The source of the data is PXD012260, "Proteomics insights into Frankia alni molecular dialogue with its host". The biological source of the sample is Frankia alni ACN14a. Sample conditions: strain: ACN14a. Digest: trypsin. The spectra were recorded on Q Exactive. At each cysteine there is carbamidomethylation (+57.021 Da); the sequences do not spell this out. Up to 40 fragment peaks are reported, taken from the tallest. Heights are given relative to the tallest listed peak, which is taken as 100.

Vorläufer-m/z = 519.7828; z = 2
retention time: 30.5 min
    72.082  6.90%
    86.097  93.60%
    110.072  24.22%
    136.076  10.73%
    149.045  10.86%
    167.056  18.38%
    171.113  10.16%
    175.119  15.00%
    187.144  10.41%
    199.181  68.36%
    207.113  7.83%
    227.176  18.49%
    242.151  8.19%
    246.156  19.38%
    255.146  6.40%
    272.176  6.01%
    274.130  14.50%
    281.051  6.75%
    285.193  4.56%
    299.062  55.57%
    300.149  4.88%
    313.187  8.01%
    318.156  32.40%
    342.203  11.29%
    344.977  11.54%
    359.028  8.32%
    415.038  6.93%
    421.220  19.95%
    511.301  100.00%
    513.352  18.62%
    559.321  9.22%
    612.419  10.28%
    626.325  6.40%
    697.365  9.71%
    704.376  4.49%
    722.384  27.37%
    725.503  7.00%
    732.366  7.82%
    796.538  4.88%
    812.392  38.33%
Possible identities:
* LLDADPAAPR 99%
Precursor mass error: +0.5 ppm
Backbone bonds with an ion: 6 of 9
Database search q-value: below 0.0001
Protein: Uncharacterized protein (FRAAL1316, Q0RR46)
Residues: 61-70
Protein's organism: Frankia alni
Precursor neutral mass: 1037.551 Da
Peaks accounted for: 175.119 (y(1)), 272.176 (y(2)), 511.301 (y(5)), 626.325 (y(6)), 697.365 (y(7)), 812.392 (y(8)), 227.176 (b(2)), 342.203 (b(3)), 255.146 (y(2)-NH3), 199.181 (a(2)), 86.097 (L/I immonium)
Probably co-isolated: LGAALVPIRK [z=2] - 171.113 (b(2)), 242.151 (b(3)), 313.187 (b(4)), 513.352 (y(4)), 612.419 (y(5)), 725.503 (y(6)), 796.538 (y(7))